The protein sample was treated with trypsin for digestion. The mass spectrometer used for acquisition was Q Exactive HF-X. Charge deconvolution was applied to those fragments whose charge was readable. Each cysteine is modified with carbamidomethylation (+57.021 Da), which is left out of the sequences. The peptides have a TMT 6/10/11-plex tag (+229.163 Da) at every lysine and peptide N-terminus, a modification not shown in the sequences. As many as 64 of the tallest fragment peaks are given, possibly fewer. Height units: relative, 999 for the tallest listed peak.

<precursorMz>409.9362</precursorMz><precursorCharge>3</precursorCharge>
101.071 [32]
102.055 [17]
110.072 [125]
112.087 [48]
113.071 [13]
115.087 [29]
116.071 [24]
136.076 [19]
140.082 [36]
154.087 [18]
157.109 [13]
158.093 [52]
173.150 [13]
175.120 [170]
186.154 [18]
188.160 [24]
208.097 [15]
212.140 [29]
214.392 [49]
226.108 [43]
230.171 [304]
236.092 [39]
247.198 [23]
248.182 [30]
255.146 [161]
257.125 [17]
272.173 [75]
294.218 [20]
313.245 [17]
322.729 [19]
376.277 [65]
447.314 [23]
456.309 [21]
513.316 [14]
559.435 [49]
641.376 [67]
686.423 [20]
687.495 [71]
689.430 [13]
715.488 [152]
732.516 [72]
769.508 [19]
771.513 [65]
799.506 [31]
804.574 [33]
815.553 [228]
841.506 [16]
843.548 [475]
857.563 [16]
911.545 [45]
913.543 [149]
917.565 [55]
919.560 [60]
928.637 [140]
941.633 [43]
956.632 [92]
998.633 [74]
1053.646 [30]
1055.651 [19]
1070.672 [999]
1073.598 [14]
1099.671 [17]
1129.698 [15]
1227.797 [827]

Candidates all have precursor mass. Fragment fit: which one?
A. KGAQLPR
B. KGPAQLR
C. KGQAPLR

A: KGAQLPR. The matched b and y ions number 9 for A, 4 for B and 5 for C.

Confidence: 0.99
Ion assignments:
m/z 101.071: Imm-Q
m/z 112.087: Imm-R-NH3
m/z 157.109: y1-H2O
m/z 158.093: y1-NH3
m/z 175.120: y1
m/z 230.171: whole tag
m/z 255.146: y2-NH3
m/z 257.125: GAQ internal
m/z 272.173: y2
m/z 294.218: b1^2
m/z 322.729: b2^2
m/z 513.316: y4
m/z 559.435: a1
m/z 641.376: y6
m/z 687.495: a3
m/z 715.488: b3
m/z 815.553: a4
m/z 843.548: b4
m/z 928.637: a5
m/z 956.632: b5
m/z 1227.797: precursor